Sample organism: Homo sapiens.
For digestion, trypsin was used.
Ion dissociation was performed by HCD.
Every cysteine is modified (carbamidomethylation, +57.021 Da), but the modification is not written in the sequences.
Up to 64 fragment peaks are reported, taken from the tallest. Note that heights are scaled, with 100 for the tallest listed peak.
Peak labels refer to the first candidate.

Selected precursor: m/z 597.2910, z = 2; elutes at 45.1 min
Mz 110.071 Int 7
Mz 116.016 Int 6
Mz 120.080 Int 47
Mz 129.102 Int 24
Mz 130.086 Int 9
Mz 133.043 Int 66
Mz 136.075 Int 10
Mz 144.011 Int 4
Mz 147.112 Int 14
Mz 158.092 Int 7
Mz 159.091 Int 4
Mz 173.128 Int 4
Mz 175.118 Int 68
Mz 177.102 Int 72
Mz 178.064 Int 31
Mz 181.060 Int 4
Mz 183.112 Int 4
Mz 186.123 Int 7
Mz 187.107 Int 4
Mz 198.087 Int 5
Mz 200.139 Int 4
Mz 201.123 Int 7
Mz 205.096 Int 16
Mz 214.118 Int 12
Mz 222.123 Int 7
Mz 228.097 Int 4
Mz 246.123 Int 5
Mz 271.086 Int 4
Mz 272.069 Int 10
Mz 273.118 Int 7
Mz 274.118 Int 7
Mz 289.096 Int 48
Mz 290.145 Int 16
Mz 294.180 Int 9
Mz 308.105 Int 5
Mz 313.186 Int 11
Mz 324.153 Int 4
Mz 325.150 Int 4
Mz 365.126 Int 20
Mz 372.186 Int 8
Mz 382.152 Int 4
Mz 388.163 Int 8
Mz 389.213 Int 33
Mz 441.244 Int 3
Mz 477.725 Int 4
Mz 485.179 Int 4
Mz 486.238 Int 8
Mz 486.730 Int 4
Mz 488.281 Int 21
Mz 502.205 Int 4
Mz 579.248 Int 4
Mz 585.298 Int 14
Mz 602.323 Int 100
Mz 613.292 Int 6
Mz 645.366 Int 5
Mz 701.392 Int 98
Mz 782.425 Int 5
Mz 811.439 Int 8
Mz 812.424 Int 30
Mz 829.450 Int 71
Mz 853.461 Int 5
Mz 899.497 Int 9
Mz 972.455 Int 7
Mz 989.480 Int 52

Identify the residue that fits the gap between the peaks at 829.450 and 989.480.
The gap amounts to 160.030; the matching residue is cysteine (C) with carbamidomethylation at residue mass 160.031.

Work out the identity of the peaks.
* 175.118 = y1
* 290.145 = y2
* 389.213 = y3
* 488.281 = y4
* 602.323 = y5
* 701.392 = y6
* 829.450 = y7
* 989.480 = y8
* 205.096 = b2
* 365.126 = b3
* 158.092 = y1-NH3
* 273.118 = y2-NH3
* 372.186 = y3-NH3
* 585.298 = y5-NH3
* 811.439 = y7-H2O
* 812.424 = y7-NH3
* 972.455 = y8-NH3
* 486.238 = y8-H2O^2
* 486.730 = y8-NH3^2
* 177.102 = a2
* 186.123 = internal-VN-CO
* 214.118 = internal-VN
* 289.096 = internal-CQ
* 308.105 = internal-FC
* 313.186 = internal-VNV
* 388.163 = internal-CQV
* 441.244 = internal-QVNV
* 502.205 = internal-CQVN
* 120.080 = imm F
* 133.043 = imm C(cam)

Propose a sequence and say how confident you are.
GFCQVNVVDR, 99%